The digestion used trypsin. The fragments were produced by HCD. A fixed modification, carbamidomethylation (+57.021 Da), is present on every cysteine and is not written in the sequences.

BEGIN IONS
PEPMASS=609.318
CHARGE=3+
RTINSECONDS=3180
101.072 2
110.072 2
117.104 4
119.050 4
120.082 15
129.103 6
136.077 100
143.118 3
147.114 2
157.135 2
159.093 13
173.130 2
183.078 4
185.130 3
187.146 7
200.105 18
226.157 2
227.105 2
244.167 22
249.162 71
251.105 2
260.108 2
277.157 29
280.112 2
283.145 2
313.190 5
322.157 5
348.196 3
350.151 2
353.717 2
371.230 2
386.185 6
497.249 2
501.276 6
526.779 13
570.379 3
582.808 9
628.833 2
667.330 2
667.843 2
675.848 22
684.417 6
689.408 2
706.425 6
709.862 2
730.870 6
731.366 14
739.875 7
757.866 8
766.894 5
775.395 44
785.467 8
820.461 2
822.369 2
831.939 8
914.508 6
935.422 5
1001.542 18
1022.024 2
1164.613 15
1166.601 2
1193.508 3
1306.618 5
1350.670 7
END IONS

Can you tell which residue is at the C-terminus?
That is lysine (K).

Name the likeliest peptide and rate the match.
YLAQWYSETNGRIPK
Assignment confidence: confident, 99%

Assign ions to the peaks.
* 136.077 = Y immonium
* 249.162 = a2
* 775.395 = y13++
* 277.157 = b2
* 244.167 = y2
* 675.848 = y11++
* 1001.542 = y9
* 200.105 = internal AQ
* 1164.613 = y10
* 731.366 = y12-NH3++
* 159.093 = W immonium
* 582.808 = y10++
* 785.467 = y7
* 831.939 = y14++
* 739.875 = y12++
* 684.417 = y6
* 914.508 = y8
* 501.276 = y9++
* 386.185 = internal AQW
* 730.870 = y12-H2O++
* 129.103 = y1-H2O
* 766.894 = y13-NH3++
* 322.157 = internal WY-CO
* 313.190 = internal LAQ
* 348.196 = b3
* 185.130 = internal LA
* 570.379 = y5
* 147.114 = y1
* 350.151 = internal WY
* 101.072 = Q immonium
* 157.135 = internal LA-CO
* 226.157 = y2-H2O
* 251.105 = internal YS
* 667.330 = y11-NH3++

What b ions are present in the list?
b2 and b3.

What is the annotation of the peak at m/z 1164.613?
The m/z 1164.613 peak is y10, meaning the last 10 residues (YSETNGRIPK), charge 1+.

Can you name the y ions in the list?
y1, y2, y5, y6, y7, y8, y9, y10, y11, y12, y13 and y14.